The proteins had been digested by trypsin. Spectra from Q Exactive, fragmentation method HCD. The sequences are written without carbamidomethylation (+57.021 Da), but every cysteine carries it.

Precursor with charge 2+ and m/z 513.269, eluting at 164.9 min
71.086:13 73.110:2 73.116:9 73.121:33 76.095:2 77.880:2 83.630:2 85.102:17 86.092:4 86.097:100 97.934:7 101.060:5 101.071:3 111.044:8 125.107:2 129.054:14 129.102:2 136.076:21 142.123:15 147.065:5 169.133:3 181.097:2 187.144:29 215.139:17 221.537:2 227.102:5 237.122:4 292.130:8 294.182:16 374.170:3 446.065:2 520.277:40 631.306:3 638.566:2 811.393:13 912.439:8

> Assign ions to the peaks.
294.182 y2 | 520.277 y4 | 811.393 y6 | 912.439 y7 | 215.139 b2 | 129.102 y1-H2O | 631.306 y5-NH3 | 187.144 a2 | 227.102 int(PE) | 292.130 int(YQ) | 374.170 int(PEF) | 86.097 L/I immonium | 101.071 Q immonium | 136.076 Y immonium

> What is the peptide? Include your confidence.
ITYQPEFK (0.98)

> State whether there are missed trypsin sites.
It has none.

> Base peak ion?
Assignment for m/z 86.097: L/I immonium, i.e. the immonium ion of leucine or isoleucine.

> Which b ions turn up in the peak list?
b2.